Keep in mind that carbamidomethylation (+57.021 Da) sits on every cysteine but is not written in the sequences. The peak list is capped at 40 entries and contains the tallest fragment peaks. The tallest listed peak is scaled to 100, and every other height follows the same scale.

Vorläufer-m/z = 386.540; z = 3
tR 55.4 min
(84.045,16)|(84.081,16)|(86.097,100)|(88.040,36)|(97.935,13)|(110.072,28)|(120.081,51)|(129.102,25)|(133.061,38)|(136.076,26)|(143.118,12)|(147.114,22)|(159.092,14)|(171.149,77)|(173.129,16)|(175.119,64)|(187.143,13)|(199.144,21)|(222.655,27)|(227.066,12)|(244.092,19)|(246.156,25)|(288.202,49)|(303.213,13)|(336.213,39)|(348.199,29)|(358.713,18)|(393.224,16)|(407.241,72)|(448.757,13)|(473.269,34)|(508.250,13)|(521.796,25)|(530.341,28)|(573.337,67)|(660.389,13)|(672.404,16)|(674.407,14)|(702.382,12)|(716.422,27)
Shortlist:
1. DQTPWNIKR 0.99
Modifications: none
Chemical formula: C51H80N16O15
Monoisotopic mass: 1156.5989 Da
Share of listed intensity explained: 43%
Bonds covered: 7 of 8
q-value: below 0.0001
Neutral mass: 1156.598 Da
What each peak is: 84.045 -> imm(Q-NH3), 84.081 -> imm(K-NH3), 86.097 -> imm(L/I), 88.040 -> a1, 159.092 -> imm(W), 175.119 -> y1, 227.066 -> b2-NH3, 244.092 -> b2, 303.213 -> y2, 348.199 -> y8³⁺, 358.713 -> y5²⁺, 407.241 -> y6²⁺, 448.757 -> y7-H2O²⁺, 521.796 -> y8²⁺, 530.341 -> y4, 716.422 -> y5

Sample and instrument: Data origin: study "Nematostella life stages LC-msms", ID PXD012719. The sample material stems from Nematostella vectensis. Proteins were digested with trypsin. Acquisition: HCD on Q Exactive.